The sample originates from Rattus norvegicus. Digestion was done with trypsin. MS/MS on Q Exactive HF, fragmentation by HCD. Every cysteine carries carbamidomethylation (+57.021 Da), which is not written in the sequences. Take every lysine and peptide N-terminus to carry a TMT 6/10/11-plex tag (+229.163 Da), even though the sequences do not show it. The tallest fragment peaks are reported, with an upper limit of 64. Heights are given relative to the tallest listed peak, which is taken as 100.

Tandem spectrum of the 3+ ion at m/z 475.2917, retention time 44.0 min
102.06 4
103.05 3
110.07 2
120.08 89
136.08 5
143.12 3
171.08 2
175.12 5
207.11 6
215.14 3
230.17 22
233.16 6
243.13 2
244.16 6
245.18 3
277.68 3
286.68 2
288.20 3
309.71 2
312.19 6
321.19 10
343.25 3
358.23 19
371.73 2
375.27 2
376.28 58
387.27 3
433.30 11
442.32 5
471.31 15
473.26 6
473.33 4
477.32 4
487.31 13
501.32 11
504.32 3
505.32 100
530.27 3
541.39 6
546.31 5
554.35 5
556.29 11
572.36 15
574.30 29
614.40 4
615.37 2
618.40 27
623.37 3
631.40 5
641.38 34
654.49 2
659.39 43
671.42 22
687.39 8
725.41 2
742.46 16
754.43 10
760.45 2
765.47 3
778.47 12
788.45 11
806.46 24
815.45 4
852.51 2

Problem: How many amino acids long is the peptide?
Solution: Number of residues: 8.

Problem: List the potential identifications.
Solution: {"QLTSFIEK": "99%"}

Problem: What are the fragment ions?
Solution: {"y2": 505.32, "F immonium": 120.08, "y1": 376.28, "b4": 659.39, "b4-H2O": 641.38, "y3": 618.40, "b5": 806.46, "whole tag": 230.17, "b1": 358.23, "b3": 572.36, "b2": 471.31, "y2-H2O": 487.31, "a5": 778.47, "b5-H2O": 788.45, "y2-H2O++": 244.16, "b3-H2O": 554.35, "a4": 631.40, "E immonium": 102.06, "internal LT": 215.14, "y4": 765.47, "y3++": 309.71, "internal IE": 243.13, "y5": 852.51}

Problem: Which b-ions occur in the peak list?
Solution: b1, b2, b3, b4 and b5.